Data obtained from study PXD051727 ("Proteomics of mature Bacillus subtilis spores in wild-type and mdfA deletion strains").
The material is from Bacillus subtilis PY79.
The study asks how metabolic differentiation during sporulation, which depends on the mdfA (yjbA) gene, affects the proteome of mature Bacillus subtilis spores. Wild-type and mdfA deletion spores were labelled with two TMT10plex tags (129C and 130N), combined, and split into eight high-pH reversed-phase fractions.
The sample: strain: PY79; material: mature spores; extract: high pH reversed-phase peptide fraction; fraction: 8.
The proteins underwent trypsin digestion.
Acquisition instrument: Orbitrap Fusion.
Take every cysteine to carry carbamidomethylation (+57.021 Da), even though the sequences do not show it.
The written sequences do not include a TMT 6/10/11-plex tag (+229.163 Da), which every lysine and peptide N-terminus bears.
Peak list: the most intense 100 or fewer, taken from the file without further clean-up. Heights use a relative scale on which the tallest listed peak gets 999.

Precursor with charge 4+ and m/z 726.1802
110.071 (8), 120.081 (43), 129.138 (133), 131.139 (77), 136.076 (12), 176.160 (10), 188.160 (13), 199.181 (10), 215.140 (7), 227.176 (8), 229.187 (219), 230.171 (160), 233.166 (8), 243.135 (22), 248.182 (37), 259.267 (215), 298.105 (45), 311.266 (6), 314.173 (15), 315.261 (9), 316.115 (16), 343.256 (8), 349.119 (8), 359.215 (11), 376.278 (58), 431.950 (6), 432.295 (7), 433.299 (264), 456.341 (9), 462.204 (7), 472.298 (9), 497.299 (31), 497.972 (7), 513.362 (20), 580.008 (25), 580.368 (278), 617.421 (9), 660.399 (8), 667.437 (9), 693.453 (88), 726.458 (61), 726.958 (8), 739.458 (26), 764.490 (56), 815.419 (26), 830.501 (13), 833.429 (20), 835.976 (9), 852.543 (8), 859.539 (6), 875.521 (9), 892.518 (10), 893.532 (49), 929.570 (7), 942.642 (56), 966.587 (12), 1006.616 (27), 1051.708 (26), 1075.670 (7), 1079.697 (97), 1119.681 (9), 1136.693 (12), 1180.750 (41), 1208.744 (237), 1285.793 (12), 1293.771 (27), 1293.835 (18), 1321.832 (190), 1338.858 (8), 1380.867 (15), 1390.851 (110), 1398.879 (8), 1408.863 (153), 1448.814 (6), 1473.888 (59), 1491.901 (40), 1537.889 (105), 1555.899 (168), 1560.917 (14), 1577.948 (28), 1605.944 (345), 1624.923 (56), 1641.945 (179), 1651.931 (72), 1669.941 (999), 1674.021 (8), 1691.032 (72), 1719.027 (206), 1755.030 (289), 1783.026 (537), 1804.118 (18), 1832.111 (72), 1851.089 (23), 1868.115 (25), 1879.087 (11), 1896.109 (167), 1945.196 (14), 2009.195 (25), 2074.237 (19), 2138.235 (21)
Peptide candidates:
1. ELLKHELSM[Oxidation]NLLLEALFGK (prob. 99%)
Elemental formula: C125[13C]12H228N27[15N]3O35S; Matched intensity: 81%; Cleavages seen: 17 of 18; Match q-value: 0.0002; Source protein: Uncharacterized zinc protease YmfH (ymfH, O31766); Residues: 275-293; Organism: Bacillus subtilis
Fragment ions: 110.07: H immonium, 120.08: F immonium, 129.14: reporter, 131.14: reporter, 199.18: LL-CO internal, 215.14: EL-CO internal, 227.18: LL internal, 230.17: cleaved tag, 243.14: EL internal, 314.17: LEA internal, 349.12: SM[Oxidation]N internal, 359.22: b1+, 376.28: y1+, 433.30: y2+, 462.20: LSM[Oxidation]N internal, 472.30: b2+, 580.37: y3+, 693.45: y4+, 764.49: y5+, 875.52: y6-H2O+, 893.53: y6+, 942.64: b4+, 1006.62: y7+, 1051.71: a5+, 1079.70: b5+, 1180.75: a6+, 1208.74: b6+, 1293.84: a7+, 1321.83: b7+, 1380.87: a8+, 1390.85: b8-H2O+, 1408.86: b8+, 1491.90: b9-CH4SO+, 1537.89: b9-H2O+, 1555.90: b9+, 1605.94: b10-CH4SO+, 1641.95: a10+, 1651.93: b10-H2O+, 1669.94: b10+, 1719.03: b11-CH4SO+, 1755.03: a11+, 1783.03: b11+, 1832.11: b12-CH4SO+, 1868.12: a12+, 1879.09: b12-NH3+, 1896.11: b12+, 1945.20: b13-CH4SO+, 2009.20: b13+, 2074.24: b14-CH4SO+, 2138.24: b14+